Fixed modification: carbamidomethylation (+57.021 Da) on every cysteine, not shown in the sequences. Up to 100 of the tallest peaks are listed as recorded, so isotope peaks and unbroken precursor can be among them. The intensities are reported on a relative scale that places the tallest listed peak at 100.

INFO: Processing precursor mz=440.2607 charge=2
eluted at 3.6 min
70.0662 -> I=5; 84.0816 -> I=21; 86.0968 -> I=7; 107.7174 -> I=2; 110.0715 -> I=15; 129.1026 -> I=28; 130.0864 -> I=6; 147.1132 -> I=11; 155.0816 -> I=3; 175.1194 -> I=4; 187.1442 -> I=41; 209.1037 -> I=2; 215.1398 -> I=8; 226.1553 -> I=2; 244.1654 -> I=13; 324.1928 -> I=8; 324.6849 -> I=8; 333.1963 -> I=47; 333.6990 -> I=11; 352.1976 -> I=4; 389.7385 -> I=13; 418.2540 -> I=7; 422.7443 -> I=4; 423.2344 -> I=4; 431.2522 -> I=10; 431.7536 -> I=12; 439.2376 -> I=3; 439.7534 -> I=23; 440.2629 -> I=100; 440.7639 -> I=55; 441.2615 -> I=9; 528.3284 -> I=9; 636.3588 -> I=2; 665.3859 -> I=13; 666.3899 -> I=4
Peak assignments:
147.1132  y1 +K
244.1654  y2 +P
528.3284  y4 +RQ
665.3859  y5 +H
333.1963  y5(2+)
389.7385  y6(2+) +L
215.1398  b2 +TL
352.1976  b3 +H
636.3588  b5 +RQ
129.1026  y1-18
130.0864  y1-17
226.1553  y2-18
324.6849  y5-17(2+)
187.1442  a2
431.2522  parent-18(2+)
431.7536  parent-17(2+)
440.2629  parent(2+)
70.0662  Imm-P
84.0816  Imm-K-17
86.0968  Imm-L/I
110.0715  Imm-H
333.6990  y5(2+) M+1
440.7639  parent(2+) M+1
441.2615  parent(2+) M+2
666.3899  y5 M+1
Candidates, best first:
1) TLHRQPK [0.99]
Molecular formula: C38H66N14O10
Mass error: -2.0 ppm
Explained intensity: 88%
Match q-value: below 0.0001
Stretches of unproven order: R4-Q5

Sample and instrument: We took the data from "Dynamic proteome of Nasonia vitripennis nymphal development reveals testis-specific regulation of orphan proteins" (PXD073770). The material is from Nasonia vitripennis. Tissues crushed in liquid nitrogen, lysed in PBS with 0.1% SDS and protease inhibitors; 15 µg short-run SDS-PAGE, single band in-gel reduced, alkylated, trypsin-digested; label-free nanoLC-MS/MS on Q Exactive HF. Protease for the digest: trypsin. MS instrument: Q Exactive HF.